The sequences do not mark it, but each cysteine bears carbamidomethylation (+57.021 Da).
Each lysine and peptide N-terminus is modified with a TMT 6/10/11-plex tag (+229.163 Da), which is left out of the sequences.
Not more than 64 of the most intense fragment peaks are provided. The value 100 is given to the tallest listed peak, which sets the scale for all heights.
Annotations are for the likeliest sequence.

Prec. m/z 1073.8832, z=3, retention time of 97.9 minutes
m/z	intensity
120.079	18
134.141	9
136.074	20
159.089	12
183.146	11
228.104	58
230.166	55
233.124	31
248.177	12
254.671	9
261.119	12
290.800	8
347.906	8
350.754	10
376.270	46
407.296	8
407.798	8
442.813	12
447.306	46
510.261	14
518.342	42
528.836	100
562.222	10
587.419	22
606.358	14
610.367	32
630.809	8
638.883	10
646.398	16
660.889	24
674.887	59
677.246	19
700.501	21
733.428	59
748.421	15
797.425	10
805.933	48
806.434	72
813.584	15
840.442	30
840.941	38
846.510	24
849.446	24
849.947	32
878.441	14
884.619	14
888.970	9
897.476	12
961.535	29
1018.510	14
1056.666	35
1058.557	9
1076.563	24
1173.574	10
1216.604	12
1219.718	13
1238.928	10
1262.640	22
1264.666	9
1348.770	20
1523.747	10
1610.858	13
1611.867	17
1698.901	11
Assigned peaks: 376.27 y1 +K | 447.31 y2 +A | 518.34 y3 +A | 646.40 y4 +Q | 733.43 y5 +S | 846.51 y6 +I | 961.54 y7 +D | 1076.56 y8 +D | 1262.64 y9 +W | 587.42 b1 +K | 700.50 b2 +I | 350.75 b2++ | 813.58 b3 +L | 407.30 b3++ | 884.62 b4 +A | 442.81 b4++ | 1056.67 b6 +GD | 528.84 b6++ | 1219.72 b7 +Y | 610.37 b7++ | 1348.77 b8 +E | 674.89 b8++ | 748.42 b9++ +F | 1610.86 b10 +D | 805.93 b10++ | 849.45 b11++ +S | 1058.56 y8-H2O | 797.43 b10-NH3++ | 840.44 b11-H2O++ | 840.94 b11-NH3++ | 888.97 b12-H2O++ | 233.12 internal-PY-CO | 261.12 internal-PY | 562.22 internal-PYWD | 677.25 internal-PYWDD | 120.08 imm. F | 136.07 imm. Y | 159.09 imm. W | 230.17 cleaved tag | 407.80 b3++ isotope | 806.43 b10++ isotope | 849.95 b11++ isotope | 1611.87 b10 isotope
Peptide: KILAGDYEFDSPYWDDISQAAK
ID confidence: high, 99%
Modified residues: only the fixed ones | Calculated mass: 3218.6744 Da | Error: -14.5 ppm | Cleavages seen: 19 of 21 | Source protein: CaM kinase-like vesicle-associated protein (Camkv, Q3UHL1) | Protein's organism: Mus musculus

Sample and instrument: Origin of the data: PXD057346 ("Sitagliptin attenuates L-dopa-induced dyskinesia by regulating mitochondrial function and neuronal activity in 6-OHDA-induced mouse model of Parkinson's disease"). Biological source: Mus musculus. Recorded for this sample: run type: fraction series; material: striatum; mixed conditions: vehicle + L-dopa and sitagliptin + L-dopa; fraction: fraction 05. The protease used was trypsin. The instrument in this experiment was Orbitrap Exploris 240; ions were fragmented by HCD.